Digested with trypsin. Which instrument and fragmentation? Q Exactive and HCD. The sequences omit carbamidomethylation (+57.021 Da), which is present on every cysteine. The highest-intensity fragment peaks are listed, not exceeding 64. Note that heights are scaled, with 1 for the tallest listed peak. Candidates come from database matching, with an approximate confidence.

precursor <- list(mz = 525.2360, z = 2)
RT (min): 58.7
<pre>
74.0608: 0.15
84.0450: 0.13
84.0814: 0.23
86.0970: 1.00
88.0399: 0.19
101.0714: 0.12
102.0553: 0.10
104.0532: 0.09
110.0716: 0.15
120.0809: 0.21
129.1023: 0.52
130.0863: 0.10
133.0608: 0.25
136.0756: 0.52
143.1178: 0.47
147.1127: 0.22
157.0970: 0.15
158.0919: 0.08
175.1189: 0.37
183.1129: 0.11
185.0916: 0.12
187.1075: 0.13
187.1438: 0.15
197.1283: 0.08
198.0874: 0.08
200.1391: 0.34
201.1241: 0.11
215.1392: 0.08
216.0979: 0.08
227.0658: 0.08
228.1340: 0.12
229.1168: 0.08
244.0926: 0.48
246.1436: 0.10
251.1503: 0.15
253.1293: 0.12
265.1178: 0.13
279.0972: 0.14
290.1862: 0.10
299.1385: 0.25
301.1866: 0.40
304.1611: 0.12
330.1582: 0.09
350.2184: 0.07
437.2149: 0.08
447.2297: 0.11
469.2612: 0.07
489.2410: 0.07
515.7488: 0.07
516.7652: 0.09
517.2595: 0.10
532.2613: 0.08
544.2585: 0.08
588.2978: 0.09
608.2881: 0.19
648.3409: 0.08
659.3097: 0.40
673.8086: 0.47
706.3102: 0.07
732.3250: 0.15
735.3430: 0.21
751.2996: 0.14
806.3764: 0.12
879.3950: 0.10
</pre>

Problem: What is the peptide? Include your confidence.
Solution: DQFPDGSQR
Reliability: 0.95
Competing matches: none close

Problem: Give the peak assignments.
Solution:
b2 244.0926
y6 659.3097
y1 175.1189
immonium F 120.0809
a1 88.0399
immonium Q-NH3 84.0450
immonium Q 101.0714
y7 806.3764
y4 447.2297
y6++ 330.1582
y1-NH3 158.0919
b2-NH3 227.0658
a2 216.0979

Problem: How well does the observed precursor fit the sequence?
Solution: Theory gives m/z 525.2360; the error is then +0.1 ppm.

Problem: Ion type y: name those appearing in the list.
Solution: y1, y4, y6 and y7.

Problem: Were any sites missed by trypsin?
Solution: No missed sites.

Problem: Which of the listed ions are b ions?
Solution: b2.